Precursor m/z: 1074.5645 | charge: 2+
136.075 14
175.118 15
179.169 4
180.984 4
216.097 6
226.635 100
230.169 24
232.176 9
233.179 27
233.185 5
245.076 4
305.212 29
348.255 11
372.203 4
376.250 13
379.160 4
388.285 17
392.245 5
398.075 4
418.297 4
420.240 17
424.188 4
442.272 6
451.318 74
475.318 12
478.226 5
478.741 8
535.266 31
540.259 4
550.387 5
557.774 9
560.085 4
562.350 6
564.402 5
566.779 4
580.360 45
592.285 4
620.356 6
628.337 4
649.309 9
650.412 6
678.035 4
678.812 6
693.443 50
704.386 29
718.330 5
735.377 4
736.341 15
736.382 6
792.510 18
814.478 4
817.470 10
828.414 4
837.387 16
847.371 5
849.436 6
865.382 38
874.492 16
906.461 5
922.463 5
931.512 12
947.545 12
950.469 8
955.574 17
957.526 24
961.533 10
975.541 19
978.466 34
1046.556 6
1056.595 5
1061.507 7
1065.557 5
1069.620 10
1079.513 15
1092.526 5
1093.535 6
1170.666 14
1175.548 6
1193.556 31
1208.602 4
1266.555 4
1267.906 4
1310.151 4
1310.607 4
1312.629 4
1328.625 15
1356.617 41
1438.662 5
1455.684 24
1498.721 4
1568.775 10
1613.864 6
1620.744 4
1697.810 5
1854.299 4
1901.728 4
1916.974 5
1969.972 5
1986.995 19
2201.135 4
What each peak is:
imm Y 136.075
internal TN 216.097
whole tag 305.212
internal TNY 379.160
a1 392.245
b1 420.240
y1 451.318
internal TNYV 478.226
b2 535.266
y2-H2O 562.350
y2 580.360
b3 592.285
b4 649.309
y3 693.443
b5-H2O 718.330
b5 736.341
y4 792.510
a6 837.387
b6-H2O 847.371
b6 865.382
a7 950.469
y5 955.574
b7 978.466
b8-H2O 1061.507
parent-H2O++ 1065.557
y6 1069.620
b8 1079.513
y7 1170.666
b9-H2O 1175.548
b9 1193.556
a10 1328.625
b10 1356.617
b11-NH3 1438.662
b11 1455.684
b12 1568.775
y12 1613.864
b13 1697.810
Ranked matches:
#1 [+304.2071]-DDGGSEITNYVLEK[+304.2071] (near certain, 99%)
Formula: C81[13C]14H152N18[15N]4O33
Theoretical neutral mass: 2147.1243 Da
Intensity explained: 52%
Cleavages seen: 13 of 13
Species: Mus musculus
Observed mass: 2147.114 Da
Residues the ladder does not order: none
Further peaks fit a co-eluting peptide: [+304.2071]-SIDDLEDELYAQK[+304.2071], 2+, precursor 1074.07. Ions: b3 620.356, y3 650.412, b4 735.377, b7 1092.526

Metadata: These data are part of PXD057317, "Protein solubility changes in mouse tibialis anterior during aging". The sample was prepared from Mus musculus. The sample: material: tibialis anterior muscle; fraction: 54. Peptides were generated by digestion with trypsin. The measurements used Orbitrap Exploris 480 as the mass spectrometer and HCD for fragmentation.